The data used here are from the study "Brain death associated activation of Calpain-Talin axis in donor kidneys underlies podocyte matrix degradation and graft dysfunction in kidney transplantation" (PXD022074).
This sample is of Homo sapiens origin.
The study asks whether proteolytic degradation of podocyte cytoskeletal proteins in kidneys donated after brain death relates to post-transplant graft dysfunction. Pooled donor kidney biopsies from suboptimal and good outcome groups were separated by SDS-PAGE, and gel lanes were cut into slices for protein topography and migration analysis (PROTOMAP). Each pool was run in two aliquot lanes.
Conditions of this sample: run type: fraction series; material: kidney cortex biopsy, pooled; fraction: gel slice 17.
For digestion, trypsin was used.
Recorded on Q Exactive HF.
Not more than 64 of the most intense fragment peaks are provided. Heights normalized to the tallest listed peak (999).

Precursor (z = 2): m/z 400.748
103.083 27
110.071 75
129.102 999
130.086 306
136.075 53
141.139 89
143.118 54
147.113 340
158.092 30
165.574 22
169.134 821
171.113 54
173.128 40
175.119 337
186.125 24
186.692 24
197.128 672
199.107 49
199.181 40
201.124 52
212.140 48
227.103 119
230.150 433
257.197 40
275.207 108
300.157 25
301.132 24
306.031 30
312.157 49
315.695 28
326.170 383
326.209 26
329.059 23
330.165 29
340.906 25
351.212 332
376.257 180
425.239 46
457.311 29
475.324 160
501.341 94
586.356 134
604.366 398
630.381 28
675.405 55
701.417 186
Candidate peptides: unidentified
Precursor neutral mass: 799.481 Da